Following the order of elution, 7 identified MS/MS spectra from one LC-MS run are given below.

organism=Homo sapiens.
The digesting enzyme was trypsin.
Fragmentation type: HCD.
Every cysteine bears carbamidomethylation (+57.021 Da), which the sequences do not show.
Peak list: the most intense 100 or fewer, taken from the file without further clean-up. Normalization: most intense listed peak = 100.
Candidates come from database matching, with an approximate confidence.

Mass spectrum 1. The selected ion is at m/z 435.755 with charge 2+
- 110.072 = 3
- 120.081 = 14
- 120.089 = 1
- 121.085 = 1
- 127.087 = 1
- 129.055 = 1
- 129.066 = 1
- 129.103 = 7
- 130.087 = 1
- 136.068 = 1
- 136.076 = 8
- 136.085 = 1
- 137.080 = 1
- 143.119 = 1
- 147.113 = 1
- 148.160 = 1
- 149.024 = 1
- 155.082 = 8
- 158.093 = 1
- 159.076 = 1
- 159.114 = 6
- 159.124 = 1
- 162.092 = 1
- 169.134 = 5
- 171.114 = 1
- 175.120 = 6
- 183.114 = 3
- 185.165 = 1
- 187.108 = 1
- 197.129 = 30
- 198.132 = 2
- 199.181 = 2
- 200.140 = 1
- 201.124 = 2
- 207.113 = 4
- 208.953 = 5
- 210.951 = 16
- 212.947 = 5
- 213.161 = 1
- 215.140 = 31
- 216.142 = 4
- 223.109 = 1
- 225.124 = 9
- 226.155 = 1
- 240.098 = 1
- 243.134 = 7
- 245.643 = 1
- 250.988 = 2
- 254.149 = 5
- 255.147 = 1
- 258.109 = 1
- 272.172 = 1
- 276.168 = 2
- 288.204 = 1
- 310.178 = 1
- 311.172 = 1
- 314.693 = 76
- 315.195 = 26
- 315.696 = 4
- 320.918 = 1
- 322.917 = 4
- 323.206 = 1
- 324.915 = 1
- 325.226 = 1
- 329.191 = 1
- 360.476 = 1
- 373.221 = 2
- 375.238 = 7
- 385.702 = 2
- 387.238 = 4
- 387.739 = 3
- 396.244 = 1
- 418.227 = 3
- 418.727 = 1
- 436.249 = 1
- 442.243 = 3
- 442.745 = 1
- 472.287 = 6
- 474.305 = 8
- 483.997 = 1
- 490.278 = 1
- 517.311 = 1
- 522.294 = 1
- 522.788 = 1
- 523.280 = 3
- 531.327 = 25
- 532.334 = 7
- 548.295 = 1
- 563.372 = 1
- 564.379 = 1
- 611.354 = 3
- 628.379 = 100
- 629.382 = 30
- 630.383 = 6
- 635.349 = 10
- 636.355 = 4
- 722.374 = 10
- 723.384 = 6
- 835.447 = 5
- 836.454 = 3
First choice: [+42.0106]-SLPGVVTR
Estimated confidence: 0.99
Molecular formula: C38H67N11O12; Calculated monoisotopic mass: 869.4971 Da; Taxon: Homo sapiens; Residues the ladder does not order: S1-L2
Ion assignments:
* 175.12 = y1 +R
* 276.17 = y2 +T
* 375.24 = y3 +V
* 474.31 = y4 +V
* 531.33 = y5 +G
* 628.38 = y6 +P
* 314.69 = y6++
* 243.13 = b2 +[+42.0106]-SL
* 158.09 = y1-NH3
* 611.35 = y6-NH3
* 225.12 = b2-H2O
* 215.14 = a2
* 127.09 = int. PG-CO
* 155.08 = int. PG
* 183.11 = int. VT-H2O
* 201.12 = int. VT
* 254.15 = int. PGV
* 216.14 = a2 iso1
* 315.20 = y6++ iso1
* 315.70 = y6++ iso2
* 532.33 = y5 iso1
* 629.38 = y6 iso1
* 630.38 = y6 iso2

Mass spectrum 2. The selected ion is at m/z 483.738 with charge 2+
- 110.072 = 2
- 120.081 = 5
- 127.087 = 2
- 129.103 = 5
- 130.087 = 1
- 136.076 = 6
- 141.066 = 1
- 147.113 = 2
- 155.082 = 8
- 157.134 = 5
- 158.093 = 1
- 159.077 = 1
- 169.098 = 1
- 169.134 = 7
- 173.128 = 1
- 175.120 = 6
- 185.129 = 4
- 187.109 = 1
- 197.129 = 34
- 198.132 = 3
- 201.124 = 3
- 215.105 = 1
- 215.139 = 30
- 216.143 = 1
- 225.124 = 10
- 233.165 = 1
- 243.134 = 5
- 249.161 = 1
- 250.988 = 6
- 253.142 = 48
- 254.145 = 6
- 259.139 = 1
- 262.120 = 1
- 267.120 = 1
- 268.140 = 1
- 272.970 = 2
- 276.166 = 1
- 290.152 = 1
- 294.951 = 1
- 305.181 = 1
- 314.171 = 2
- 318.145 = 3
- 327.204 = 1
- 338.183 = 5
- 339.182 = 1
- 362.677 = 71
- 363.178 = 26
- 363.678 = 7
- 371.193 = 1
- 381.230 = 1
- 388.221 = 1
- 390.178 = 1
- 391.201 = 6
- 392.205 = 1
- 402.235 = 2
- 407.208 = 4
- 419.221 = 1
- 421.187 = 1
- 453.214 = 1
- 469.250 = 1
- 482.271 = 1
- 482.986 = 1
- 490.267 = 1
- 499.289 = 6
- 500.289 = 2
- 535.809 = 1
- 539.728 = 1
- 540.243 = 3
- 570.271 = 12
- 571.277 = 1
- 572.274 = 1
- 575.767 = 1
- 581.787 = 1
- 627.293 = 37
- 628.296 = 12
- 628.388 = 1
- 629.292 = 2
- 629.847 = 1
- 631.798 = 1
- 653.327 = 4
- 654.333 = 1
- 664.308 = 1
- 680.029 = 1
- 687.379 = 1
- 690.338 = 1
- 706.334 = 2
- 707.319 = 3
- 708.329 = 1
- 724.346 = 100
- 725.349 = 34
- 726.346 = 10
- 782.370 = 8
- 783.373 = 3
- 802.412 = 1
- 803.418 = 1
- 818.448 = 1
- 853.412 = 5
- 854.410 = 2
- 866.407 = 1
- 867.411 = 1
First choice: [+42.0106]-SLPGYMTR
Estimated confidence: 0.99
Molecular formula: C42H67N11O13S; Calculated monoisotopic mass: 965.4641 Da; Taxon: Homo sapiens; Residues the ladder does not order: none
Ion assignments:
* 175.12 = y1 +R
* 276.17 = y2 +T
* 407.21 = y3 +M
* 570.27 = y4 +Y
* 627.29 = y5 +G
* 724.35 = y6 +P
* 362.68 = y6++
* 419.22 = y7++ +L
* 243.13 = b2 +[+42.0106]-SL
* 158.09 = y1-NH3
* 259.14 = y2-NH3
* 390.18 = y3-NH3
* 706.33 = y6-H2O
* 707.32 = y6-NH3
* 225.12 = b2-H2O
* 215.14 = a2
* 127.09 = int. PG-CO
* 155.08 = int. PG
* 318.15 = int. PGY
* 136.08 = Imm-Y
* 216.14 = a2 iso1
* 363.18 = y6++ iso1
* 363.68 = y6++ iso2
* 571.28 = y4 iso1
* 628.30 = y5 iso1
* 725.35 = y6 iso1

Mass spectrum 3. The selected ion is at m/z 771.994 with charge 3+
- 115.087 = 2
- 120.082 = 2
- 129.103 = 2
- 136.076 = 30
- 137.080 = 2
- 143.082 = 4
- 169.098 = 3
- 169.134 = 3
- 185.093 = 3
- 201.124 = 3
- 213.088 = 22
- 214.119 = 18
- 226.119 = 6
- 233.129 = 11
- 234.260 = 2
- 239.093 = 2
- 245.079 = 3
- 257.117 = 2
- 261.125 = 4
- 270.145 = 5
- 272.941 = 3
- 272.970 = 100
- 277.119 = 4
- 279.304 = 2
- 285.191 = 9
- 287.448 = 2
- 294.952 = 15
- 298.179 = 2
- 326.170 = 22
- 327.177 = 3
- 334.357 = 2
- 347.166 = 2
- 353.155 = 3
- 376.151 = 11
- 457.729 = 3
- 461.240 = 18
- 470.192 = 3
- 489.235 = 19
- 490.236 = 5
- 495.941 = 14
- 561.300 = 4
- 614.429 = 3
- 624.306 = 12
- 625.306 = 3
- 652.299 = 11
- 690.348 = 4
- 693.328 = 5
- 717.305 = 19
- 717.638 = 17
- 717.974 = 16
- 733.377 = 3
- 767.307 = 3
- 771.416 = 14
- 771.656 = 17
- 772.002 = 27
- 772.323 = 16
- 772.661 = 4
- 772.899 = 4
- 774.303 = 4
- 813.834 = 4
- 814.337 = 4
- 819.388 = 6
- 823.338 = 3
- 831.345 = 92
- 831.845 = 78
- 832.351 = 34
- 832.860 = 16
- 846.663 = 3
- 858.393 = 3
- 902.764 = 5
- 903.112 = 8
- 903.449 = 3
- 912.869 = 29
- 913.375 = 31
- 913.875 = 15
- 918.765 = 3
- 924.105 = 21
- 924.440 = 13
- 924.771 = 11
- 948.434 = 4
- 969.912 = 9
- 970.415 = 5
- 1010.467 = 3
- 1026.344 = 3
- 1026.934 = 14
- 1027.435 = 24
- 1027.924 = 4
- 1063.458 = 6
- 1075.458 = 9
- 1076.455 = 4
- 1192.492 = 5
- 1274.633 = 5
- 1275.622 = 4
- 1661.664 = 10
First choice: YPDLYPQEDEDEEEEREK at M+1
Estimated confidence: 0.90
Molecular formula: C98H141N23O42; Calculated monoisotopic mass: 2311.9604 Da; Taxon: Homo sapiens; Residues the ladder does not order: P6-D9, E15-K18
Ion assignments:
* 561.30 = y4
* 690.35 = y5 +E
* 819.39 = y6 +E
* 948.43 = y7 +E
* 1063.46 = y8 +D
* 1192.49 = y9 +E
* 831.35 = y13++
* 912.87 = y14++ +Y
* 1026.93 = y16++ +DL
* 1075.46 = y17++ +P
* 717.31 = y17+++
* 261.13 = b2 +YP
* 376.15 = b3 +D
* 489.24 = b4 +L
* 652.30 = b5 +Y
* 129.10 = y1-H2O
* 774.30 = y12-NH3++
* 233.13 = a2
* 461.24 = a4
* 624.31 = a5
* 326.17 = int. PDL
* 470.19 = int. PQED
* 136.08 = Imm-Y
* 137.08 = Imm-Y iso1
* 327.18 = int. PDL iso1
* 490.24 = b4 iso1
* 625.31 = a5 iso1
* 717.64 = y17+++ iso1
* 717.97 = y17+++ iso2
* 831.85 = y13++ iso1
* 832.35 = y13++ iso2
* 913.38 = y14++ iso1
* 913.88 = y14++ iso2
* 1027.44 = y16++ iso1

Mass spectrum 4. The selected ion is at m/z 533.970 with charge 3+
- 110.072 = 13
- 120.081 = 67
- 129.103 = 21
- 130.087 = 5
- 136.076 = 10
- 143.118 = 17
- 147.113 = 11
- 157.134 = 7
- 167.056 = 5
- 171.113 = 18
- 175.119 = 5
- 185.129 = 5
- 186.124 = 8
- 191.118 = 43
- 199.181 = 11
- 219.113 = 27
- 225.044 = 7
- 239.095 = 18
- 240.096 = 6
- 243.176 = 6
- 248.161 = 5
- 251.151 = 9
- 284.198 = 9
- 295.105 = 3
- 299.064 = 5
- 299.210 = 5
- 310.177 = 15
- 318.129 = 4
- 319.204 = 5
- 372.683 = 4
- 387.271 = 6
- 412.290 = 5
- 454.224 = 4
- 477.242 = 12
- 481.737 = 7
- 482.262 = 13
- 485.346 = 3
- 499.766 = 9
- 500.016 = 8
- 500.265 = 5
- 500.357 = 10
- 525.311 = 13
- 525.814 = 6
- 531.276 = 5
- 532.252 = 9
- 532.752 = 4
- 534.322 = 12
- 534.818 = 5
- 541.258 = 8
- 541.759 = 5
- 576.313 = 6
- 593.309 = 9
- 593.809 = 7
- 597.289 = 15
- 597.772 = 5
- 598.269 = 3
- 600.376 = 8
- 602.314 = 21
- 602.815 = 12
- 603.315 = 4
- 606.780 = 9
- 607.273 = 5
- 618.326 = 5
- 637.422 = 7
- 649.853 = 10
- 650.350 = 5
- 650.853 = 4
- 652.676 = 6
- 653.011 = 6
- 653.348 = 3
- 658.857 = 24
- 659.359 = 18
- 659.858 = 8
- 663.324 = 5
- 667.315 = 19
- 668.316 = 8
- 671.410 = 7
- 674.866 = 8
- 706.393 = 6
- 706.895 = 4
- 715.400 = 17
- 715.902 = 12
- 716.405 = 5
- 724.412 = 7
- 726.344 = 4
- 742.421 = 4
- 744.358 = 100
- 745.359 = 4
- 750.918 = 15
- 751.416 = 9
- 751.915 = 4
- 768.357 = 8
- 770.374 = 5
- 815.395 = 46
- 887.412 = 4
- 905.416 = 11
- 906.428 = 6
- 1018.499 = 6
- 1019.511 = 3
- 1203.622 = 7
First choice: VAIIGKIHTPMEYK
Estimated confidence: 0.99
Molecular formula: C74H122N18O19S; Calculated monoisotopic mass: 1598.8854 Da; Taxon: Homo sapiens; Residues the ladder does not order: G5-K6, P10-E12
Ion assignments:
* 147.11 = y1 +K
* 310.18 = y2 +Y
* 667.32 = y5 +PME
* 768.36 = y6 +T
* 905.42 = y7 +H
* 1018.50 = y8 +I
* 1203.62 = y10 +GK
* 602.31 = y10++
* 658.86 = y11++ +I
* 715.40 = y12++ +I
* 750.92 = y13++ +A
* 171.11 = b2 +VA
* 284.20 = b3 +I
* 129.10 = y1-H2O
* 130.09 = y1-NH3
* 887.41 = y7-H2O
* 593.31 = y10-H2O++
* 649.85 = y11-H2O++
* 706.39 = y12-H2O++
* 143.12 = a2
* 299.21 = int. IGK
* 412.29 = int. IIGK
* 110.07 = Imm-H
* 136.08 = Imm-Y
* 593.81 = y10-H2O++ iso1
* 602.82 = y10++ iso1
* 603.32 = y10++ iso2
* 650.35 = y11-H2O++ iso1
* 650.85 = y11-H2O++ iso2
* 659.36 = y11++ iso1
* 659.86 = y11++ iso2
* 668.32 = y5 iso1
* 706.90 = y12-H2O++ iso1
* 715.90 = y12++ iso1
* 716.41 = y12++ iso2
* 751.42 = y13++ iso1
* 751.92 = y13++ iso2
* 906.43 = y7 iso1
* 1019.51 = y8 iso1

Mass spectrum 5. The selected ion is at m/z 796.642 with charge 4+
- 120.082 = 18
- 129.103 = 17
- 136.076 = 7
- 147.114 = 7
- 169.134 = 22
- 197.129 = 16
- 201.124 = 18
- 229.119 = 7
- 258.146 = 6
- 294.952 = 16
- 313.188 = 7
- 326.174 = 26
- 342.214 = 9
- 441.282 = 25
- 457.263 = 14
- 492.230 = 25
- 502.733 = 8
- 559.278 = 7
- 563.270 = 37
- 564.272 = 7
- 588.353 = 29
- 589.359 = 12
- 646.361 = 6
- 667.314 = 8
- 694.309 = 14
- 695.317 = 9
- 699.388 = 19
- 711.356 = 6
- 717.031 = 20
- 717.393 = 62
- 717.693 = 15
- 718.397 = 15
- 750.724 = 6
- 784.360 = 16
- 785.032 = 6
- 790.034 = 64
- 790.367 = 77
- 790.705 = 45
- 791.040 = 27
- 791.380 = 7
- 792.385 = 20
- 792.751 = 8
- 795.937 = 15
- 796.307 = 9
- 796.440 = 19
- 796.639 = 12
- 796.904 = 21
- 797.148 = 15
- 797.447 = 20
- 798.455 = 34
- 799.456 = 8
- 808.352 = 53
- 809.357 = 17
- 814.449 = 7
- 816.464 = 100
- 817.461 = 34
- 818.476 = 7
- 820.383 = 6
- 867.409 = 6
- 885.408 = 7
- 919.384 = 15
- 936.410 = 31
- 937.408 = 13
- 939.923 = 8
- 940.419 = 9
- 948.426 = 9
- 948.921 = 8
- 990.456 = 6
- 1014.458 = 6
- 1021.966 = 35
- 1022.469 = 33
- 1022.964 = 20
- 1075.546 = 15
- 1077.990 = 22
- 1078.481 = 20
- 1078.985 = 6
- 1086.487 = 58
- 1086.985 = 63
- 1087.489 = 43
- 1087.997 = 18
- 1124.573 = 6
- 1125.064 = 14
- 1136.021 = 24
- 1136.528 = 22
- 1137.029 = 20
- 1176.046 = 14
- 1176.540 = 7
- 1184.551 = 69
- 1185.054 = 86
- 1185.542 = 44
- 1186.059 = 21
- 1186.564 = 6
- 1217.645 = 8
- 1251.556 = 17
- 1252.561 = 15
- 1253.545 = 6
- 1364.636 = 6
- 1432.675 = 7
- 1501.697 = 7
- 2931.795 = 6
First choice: EVFKAAAVPVEFQEHHLSEVQNMASEEK
Estimated confidence: 0.99
Molecular formula: C140H215N37O46S; Calculated monoisotopic mass: 3182.5343 Da; Taxon: Homo sapiens; Residues the ladder does not order: E1-V2, F3-A6, Q13-H15, S18-E19, S25-E27
Ion assignments:
* 147.11 = y1 +K
* 492.23 = y4 +SEE
* 563.27 = y5 +A
* 694.31 = y6 +M
* 808.35 = y7 +N
* 936.41 = y8 +Q
* 1251.56 = y11 +SEV
* 1364.64 = y12 +L
* 1501.70 = y13 +H
* 948.43 = y16++ +QEH
* 1021.97 = y17++ +F
* 1086.49 = y18++ +E
* 1136.02 = y19++ +V
* 1184.55 = y20++ +P
* 790.03 = y20+++
* 229.12 = b2 +EV
* 646.36 = b6
* 717.39 = b7 +A
* 816.46 = b8 +V
* 457.26 = b9++ +P
* 717.03 = b19+++
* 1124.57 = b20++ +V
* 129.10 = y1-H2O
* 258.15 = y2-H2O
* 919.38 = y8-NH3
* 939.92 = y16-NH3++
* 1176.05 = y20-NH3++
* 699.39 = b7-H2O
* 798.46 = b8-H2O
* 201.12 = a2
* 792.39 = prec-NH3++++
* 796.64 = prec++++
* 169.13 = int. VP-CO
* 197.13 = int. VP
* 313.19 = int. AAAV
* 326.17 = int. PVE
* 342.21 = int. KAAA
* 120.08 = Imm-F
* 564.27 = y5 iso1
* 695.32 = y6 iso1
* 718.40 = b7 iso1
* 790.37 = y20+++ iso1
* 790.71 = y20+++ iso2
* 791.04 = y20+++ iso3
* 799.46 = b8-H2O iso1
* 809.36 = y7 iso1
* 817.46 = b8 iso1
* 937.41 = y8 iso1
* 940.42 = y16-NH3++ iso1
* 948.92 = y16++ iso1
* 1022.47 = y17++ iso1
* 1022.96 = y17++ iso2
* 1086.99 = y18++ iso1
* 1087.49 = y18++ iso2
* 1088.00 = y18++ iso3
* 1136.53 = y19++ iso1
* 1137.03 = y19++ iso2
* 1176.54 = y20-NH3++ iso1
* 1185.05 = y20++ iso1
* 1252.56 = y11 iso1

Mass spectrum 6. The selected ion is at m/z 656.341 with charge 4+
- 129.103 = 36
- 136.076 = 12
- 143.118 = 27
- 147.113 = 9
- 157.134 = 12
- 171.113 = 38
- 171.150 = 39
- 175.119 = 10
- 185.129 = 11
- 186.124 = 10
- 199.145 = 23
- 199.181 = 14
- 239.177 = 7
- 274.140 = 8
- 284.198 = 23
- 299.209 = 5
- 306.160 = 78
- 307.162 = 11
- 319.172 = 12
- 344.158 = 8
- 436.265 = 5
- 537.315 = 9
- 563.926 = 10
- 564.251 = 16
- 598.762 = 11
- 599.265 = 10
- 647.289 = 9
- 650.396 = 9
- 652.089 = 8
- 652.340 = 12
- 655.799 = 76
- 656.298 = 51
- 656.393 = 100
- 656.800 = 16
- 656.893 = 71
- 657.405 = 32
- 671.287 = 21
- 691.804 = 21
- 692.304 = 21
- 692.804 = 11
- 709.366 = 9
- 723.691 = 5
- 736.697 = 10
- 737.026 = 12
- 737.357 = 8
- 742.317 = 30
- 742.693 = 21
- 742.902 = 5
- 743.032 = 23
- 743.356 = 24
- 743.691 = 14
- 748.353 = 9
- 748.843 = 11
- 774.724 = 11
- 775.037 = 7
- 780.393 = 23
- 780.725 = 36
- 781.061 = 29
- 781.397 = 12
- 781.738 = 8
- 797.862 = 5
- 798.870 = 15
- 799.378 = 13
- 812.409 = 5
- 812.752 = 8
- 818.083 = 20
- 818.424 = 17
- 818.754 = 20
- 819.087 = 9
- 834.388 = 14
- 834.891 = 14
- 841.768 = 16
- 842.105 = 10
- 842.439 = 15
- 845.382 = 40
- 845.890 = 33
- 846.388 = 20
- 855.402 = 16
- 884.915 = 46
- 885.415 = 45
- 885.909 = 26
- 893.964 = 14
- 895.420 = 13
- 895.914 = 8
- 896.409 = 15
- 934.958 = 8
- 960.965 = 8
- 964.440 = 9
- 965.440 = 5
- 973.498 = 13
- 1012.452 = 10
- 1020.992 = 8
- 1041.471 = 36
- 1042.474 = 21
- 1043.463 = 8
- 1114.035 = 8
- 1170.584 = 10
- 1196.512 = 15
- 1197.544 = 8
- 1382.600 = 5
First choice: VAIIGKIHTPMEYKGELASYDMR
Estimated confidence: 0.99
Molecular formula: C117H188N30O34S2; Calculated monoisotopic mass: 2621.3346 Da; Taxon: Homo sapiens; Residues the ladder does not order: H8-T9, P10-K14, G15-E16, S19-D21
Ion assignments:
* 175.12 = y1 +R
* 306.16 = y2 +M
* 671.29 = y5 +SYD
* 742.32 = y6 +A
* 855.40 = y7 +L
* 1041.47 = y9 +GE
* 845.38 = y14++
* 563.93 = y14+++
* 964.44 = y16++ +HT
* 1020.99 = y17++ +I
* 723.69 = y18+++ +K
* 742.69 = y19+++ +G
* 780.39 = y20+++ +I
* 818.08 = y21+++ +I
* 841.77 = y22+++ +A
* 171.11 = b2 +VA
* 284.20 = b3 +I
* 1012.45 = y17-NH3++
* 143.12 = a2
* 652.09 = prec-NH3++++
* 157.13 = int. AI-CO
* 185.13 = int. AI
* 186.12 = int. GK
* 299.21 = int. IGK
* 436.27 = int. GKIH
* 136.08 = Imm-Y
* 307.16 = y2 iso1
* 652.34 = prec-NH3++++ iso1
* 743.03 = y19+++ iso1
* 780.73 = y20+++ iso1
* 781.06 = y20+++ iso2
* 781.40 = y20+++ iso3
* 818.42 = y21+++ iso1
* 818.75 = y21+++ iso2
* 819.09 = y21+++ iso3
* 842.11 = y22+++ iso1
* 842.44 = y22+++ iso2
* 845.89 = y14++ iso1
* 846.39 = y14++ iso2
* 1042.47 = y9 iso1

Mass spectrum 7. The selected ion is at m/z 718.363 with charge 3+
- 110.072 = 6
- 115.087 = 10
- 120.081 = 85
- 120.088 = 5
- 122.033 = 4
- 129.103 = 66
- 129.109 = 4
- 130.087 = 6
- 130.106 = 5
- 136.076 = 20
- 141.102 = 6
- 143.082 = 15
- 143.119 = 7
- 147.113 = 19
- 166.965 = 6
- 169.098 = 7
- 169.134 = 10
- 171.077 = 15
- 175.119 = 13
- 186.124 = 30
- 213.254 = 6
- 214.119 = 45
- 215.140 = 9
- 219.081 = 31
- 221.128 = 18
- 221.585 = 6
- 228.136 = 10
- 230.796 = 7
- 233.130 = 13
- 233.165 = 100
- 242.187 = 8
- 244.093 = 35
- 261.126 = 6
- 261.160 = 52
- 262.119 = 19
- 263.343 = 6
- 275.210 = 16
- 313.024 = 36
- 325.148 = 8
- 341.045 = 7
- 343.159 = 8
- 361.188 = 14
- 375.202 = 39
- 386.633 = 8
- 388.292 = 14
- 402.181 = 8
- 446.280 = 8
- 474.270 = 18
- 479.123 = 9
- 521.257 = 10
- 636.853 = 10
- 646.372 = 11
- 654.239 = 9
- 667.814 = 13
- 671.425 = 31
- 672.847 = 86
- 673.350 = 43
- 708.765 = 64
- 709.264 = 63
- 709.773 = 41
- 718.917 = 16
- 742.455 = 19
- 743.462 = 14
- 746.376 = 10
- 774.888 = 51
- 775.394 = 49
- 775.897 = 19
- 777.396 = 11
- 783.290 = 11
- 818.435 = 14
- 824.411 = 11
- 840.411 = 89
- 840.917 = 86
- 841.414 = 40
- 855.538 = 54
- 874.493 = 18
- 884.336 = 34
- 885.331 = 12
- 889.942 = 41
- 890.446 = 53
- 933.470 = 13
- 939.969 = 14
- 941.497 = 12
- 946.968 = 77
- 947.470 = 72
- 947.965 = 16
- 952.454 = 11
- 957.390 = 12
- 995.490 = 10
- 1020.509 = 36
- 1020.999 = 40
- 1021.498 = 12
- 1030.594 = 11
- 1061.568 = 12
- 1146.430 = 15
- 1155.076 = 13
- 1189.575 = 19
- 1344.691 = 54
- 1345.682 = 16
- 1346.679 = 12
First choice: IFNVMGFPADKDWEDIKK
Estimated confidence: 0.99
Molecular formula: C100H149N23O28S; Calculated monoisotopic mass: 2152.0663 Da; Taxon: Homo sapiens; Residues the ladder does not order: P8-D10, W13-D15
Ion assignments:
* 147.11 = y1 +K
* 275.21 = y2 +K
* 388.29 = y3 +I
* 818.44 = y6 +WED
* 933.47 = y7 +D
* 1061.57 = y8 +K
* 1344.69 = y11 +PAD
* 672.85 = y11++
* 746.38 = y12++ +F
* 774.89 = y13++ +G
* 840.41 = y14++ +M
* 889.94 = y15++ +V
* 946.97 = y16++ +N
* 1020.51 = y17++ +F
* 261.16 = b2 +IF
* 375.20 = b3 +N
* 474.27 = b4 +V
* 129.10 = y1-H2O
* 130.09 = y1-NH3
* 995.49 = b17-NH3++
* 233.17 = a2
* 446.28 = a4
* 141.10 = int. PA-CO
* 169.10 = int. PA
* 186.12 = int. NV-CO
* 214.12 = int. NV
* 242.19 = int. IK
* 262.12 = int. FN
* 361.19 = int. FNV
* 402.18 = int. NVMG
* 120.08 = Imm-F
* 130.11 = y1-H2O iso1
* 673.35 = y11++ iso1
* 775.39 = y13++ iso1
* 775.90 = y13++ iso2
* 840.92 = y14++ iso1
* 841.41 = y14++ iso2
* 890.45 = y15++ iso1
* 947.47 = y16++ iso1
* 947.97 = y16++ iso2